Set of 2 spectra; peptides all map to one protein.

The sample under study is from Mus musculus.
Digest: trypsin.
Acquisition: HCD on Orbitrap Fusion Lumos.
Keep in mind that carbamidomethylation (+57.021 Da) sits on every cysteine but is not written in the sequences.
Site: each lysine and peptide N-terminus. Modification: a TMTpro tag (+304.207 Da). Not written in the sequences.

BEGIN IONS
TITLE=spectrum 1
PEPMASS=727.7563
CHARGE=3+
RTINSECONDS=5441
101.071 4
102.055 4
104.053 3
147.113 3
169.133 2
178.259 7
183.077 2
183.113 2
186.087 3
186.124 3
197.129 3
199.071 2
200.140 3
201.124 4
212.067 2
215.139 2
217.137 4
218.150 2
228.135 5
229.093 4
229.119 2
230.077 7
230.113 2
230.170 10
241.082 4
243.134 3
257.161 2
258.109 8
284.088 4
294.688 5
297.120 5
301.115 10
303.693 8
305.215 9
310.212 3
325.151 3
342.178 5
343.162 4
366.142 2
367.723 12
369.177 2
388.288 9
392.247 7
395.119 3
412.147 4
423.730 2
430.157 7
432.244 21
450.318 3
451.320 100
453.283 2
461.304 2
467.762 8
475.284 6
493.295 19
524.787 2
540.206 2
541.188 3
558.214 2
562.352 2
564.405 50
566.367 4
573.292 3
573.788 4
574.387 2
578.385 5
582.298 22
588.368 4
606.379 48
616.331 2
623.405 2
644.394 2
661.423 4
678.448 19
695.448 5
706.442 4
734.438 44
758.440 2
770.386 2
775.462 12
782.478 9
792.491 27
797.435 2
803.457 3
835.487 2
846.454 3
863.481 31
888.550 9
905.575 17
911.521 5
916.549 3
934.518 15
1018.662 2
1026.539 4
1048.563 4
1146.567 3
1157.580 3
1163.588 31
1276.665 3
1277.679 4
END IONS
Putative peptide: STLQEANDILNNLK (prob. 0.90)
Marked peaks: 101.071 is Q immonium | 102.055 is E immonium | 186.087 is int AN | 197.129 is int TL-H2O | 200.140 is int LN-CO | 201.124 is int DI-CO | 215.139 is int TL | 228.135 is int LN | 229.093 is int NN | 229.119 is int DI | 230.077 is int ND | 230.113 is int QE-CO | 258.109 is int QE | 301.115 is int AND | 305.215 is whole tag | 342.178 is int LNN | 343.162 is int NDI | 392.247 is b1 | 430.157 is int EAND | 451.320 is y1 | 475.284 is b2-H2O | 493.295 is b2 | 564.405 is y2 | 578.385 is a3 | 588.368 is b3-H2O | 606.379 is b3 | 661.423 is y3-NH3 | 678.448 is y3 | 706.442 is a4 | 734.438 is b4 | 775.462 is y4-NH3 | 792.491 is y4 | 835.487 is a5 | 846.454 is b5-NH3 | 863.481 is b5 | 888.550 is y5-NH3 | 905.575 is y5 | 934.518 is b6 | 1018.662 is y6 | 1048.563 is b7 | 1146.567 is b8-NH3 | 1163.588 is b8 | 1276.665 is b9 | 1277.679 is b9 M+1

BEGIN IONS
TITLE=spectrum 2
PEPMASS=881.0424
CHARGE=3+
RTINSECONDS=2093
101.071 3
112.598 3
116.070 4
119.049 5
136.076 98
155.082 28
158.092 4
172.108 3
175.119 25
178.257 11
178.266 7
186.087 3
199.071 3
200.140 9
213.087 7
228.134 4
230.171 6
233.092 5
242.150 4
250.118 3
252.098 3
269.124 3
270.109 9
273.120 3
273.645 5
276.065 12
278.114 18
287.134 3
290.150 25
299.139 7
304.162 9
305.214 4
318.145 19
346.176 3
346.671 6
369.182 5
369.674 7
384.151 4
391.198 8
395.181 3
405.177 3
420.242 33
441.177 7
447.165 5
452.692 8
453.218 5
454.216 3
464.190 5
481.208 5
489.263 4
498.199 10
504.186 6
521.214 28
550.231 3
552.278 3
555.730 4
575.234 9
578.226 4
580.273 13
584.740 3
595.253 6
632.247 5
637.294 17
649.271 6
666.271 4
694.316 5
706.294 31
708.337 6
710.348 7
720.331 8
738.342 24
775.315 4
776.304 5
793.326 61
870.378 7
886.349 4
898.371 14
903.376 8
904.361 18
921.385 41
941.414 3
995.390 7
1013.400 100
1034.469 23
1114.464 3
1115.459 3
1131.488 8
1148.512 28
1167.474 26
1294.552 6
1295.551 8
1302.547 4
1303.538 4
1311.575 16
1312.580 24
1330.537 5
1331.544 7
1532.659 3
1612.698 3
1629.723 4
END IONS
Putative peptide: DCGTCDPGYYNLQSGQGCER (prob. 0.99)
Marked peaks: 101.071 is Q immonium | 136.076 is Y immonium | 155.082 is int PG | 158.092 is y1-NH3 | 175.119 is y1 | 186.087 is int GQ | 200.140 is int NL-CO | 213.087 is int DP | 228.134 is int NL | 242.150 is int LQ | 250.118 is int YN-CO | 270.109 is int DPG | 273.120 is int QSG | 276.065 is int CD | 278.114 is int YN | 287.134 is y2-NH3 | 304.162 is y2 | 305.214 is whole tag | 318.145 is int PGY | 391.198 is int YNL | 420.242 is b1 | 441.177 is int YYN | 447.165 is y3-NH3 | 464.190 is y3 | 481.208 is int PGYY | 498.199 is int GYYN | 504.186 is y4-NH3 | 521.214 is y4 | 552.278 is a2 | 580.273 is b2 | 595.253 is int PGYYN | 632.247 is y5-NH3 | 637.294 is b3 | 649.271 is y5 | 706.294 is y6 | 708.337 is int PGYYNL | 710.348 is a4 | 720.331 is b4-H2O | 738.342 is b4 | 775.315 is y7-H2O | 776.304 is y7-NH3 | 793.326 is y7 | 870.378 is a5 | 898.371 is b5 | 903.376 is y8-H2O | 904.361 is y8-NH3 | 921.385 is y8 | 995.390 is b6-H2O | 1013.400 is b6 | 1034.469 is y9 | 1131.488 is y10-NH3 | 1148.512 is y10 | 1167.474 is b8 | 1294.552 is y11-NH3 | 1295.551 is y11-NH3 M+1 | 1302.547 is a9 | 1311.575 is y11 | 1312.580 is y11 M+1 | 1330.537 is b9 | 1331.544 is b9 M+1

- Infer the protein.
  Laminin subunit gamma-1 (Lamc1, P02468).